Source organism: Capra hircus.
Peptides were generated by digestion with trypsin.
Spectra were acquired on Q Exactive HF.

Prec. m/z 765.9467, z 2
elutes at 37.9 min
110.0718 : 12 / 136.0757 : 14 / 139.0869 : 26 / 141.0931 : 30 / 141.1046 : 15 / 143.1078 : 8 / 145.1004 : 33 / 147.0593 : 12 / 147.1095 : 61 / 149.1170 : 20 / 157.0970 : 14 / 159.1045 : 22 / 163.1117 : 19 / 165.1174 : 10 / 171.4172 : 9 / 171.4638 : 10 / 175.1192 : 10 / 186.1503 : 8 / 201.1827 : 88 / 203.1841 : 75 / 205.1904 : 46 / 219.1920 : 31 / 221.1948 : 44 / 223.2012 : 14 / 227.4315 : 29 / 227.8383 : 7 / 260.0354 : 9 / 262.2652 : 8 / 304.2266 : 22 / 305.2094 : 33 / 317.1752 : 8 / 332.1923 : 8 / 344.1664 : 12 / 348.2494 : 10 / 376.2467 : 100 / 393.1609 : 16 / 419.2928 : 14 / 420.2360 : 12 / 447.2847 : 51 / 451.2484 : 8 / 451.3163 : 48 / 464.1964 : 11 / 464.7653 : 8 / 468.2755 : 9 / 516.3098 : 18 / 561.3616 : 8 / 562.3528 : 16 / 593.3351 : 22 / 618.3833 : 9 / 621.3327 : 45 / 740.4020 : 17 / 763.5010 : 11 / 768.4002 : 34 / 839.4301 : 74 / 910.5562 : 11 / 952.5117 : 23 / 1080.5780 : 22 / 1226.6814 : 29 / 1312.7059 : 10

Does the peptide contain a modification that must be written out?
Affirmative: an iTRAQ 8-plex tag on the N-terminus, propionamide on C3 and an iTRAQ 8-plex tag on K8.

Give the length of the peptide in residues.
Number of residues: 8.

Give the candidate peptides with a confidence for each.
[+304.2054]-AAC[+71.0371]FAIQK[+304.2054] 90%

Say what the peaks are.
y(1) = 451.3163 | y(4) = 763.5010 | y(5) = 910.5562 | b(1) = 376.2467 | b(2) = 447.2847 | b(3) = 621.3327 | b(4) = 768.4002 | b(5) = 839.4301 | b(6) = 952.5117 | b(7) = 1080.5780 | y(2)-H2O = 561.3616 | y(2)-NH3 = 562.3528 | a(1) = 348.2494 | a(2) = 419.2928 | a(3) = 593.3351 | a(4) = 740.4020 | AC[+71.0371]FA internal = 464.1964 | intact tag = 305.2094